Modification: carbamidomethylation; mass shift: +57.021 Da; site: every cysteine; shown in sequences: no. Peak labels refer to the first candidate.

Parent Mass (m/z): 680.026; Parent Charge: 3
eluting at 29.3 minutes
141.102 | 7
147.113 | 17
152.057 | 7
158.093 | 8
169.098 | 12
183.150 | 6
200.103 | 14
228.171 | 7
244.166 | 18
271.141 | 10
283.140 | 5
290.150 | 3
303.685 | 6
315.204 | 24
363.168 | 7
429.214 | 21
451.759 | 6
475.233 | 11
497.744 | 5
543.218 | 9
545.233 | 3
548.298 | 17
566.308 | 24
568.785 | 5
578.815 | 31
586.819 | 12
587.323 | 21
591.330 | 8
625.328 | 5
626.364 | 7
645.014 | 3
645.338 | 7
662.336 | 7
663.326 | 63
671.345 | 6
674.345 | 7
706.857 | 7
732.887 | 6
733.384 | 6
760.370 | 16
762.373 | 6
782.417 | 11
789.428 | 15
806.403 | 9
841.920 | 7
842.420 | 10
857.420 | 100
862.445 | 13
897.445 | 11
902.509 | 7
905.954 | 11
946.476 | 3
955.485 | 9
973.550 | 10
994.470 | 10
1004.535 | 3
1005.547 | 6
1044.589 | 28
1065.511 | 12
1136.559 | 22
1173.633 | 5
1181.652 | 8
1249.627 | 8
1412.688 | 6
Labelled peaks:
147.113,y1
315.204,y3
475.233,y4
760.370,y7
857.420,y8
429.214,y8++
994.470,y9
497.744,y9++
1065.511,y10
1136.559,y11
568.785,y11++
1249.627,y12
625.328,y12++
1412.688,y13
706.857,y13++
806.403,y15++
841.920,y16++
905.954,y17++
955.485,y18++
228.171,b2
626.364,b6
789.428,b7
902.509,b8
451.759,b8++
973.550,b9
1044.589,b10
1181.652,b11
591.330,b11++
732.887,b14++
782.417,b15++
862.445,b16++
946.476,b18++
762.373,y14-NH3++
897.445,y17-NH3++
674.345,parent-NH3+++
141.102,internal-PA-CO
169.098,internal-PA
200.103,internal-QA
271.141,internal-QAA
363.168,internal-AQY
733.384,b14++ M+1
842.420,y16++ M+1
Leading candidate: KVQAAQYIAAHPGEVCPAK
Conf.: very high, 99%
Modified residues: only the fixed ones
Elemental formula: C90H144N26O26S
Theoretical neutral mass: 2037.0466 Da
Precursor neutral mass: 2037.056 Da

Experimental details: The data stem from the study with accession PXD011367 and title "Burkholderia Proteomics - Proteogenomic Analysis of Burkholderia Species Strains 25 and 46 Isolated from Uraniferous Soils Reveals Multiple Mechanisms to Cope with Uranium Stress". Sample source (organism): Burkholderia sp. H5.7(2011). Sample details: strain: SRS-46; genome: SAMN08567954; material: cells; treatment: uranyl nitrate; dose: 1000 µM uranium; time: 1 day; medium: 4 M medium with 0.04% yeast extract. For digestion, trypsin was used. Measured on Q Exactive.